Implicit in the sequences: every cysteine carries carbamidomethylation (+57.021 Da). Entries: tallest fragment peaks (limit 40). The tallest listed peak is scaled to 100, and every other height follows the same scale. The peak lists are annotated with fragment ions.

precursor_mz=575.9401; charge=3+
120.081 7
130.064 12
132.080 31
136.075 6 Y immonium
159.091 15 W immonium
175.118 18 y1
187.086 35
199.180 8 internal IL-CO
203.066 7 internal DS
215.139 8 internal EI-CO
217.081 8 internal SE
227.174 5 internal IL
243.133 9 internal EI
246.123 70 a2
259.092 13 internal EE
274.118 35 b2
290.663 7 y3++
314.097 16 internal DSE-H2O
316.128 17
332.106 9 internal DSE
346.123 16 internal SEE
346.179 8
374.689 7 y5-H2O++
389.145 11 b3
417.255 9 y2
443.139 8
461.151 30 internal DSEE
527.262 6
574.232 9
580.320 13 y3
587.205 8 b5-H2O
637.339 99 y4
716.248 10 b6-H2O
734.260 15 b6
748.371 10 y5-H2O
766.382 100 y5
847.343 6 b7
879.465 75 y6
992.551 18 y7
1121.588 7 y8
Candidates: {"SWDSEEILEGYK[GG]R": "secure"}
Modified residues: a diglycine remnant of ubiquitin on K12 | Formula: C75H112N20O27 | Precursor error: -1.2 ppm | Intensity explained: 83% | From protein: Asparagine--tRNA ligase, cytoplasmic (Nars1, Q8BP47) | Position in protein: 490-502

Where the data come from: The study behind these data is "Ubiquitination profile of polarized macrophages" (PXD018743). The sample is from Mus musculus. Sample conditions: material: macrophages; treatment: lipopolysaccharide; extract: K-ε-GG ubiquitin remnant peptide enrichment. Digestion enzyme: trypsin. Fragmentation by HCD; spectra measured on Q Exactive.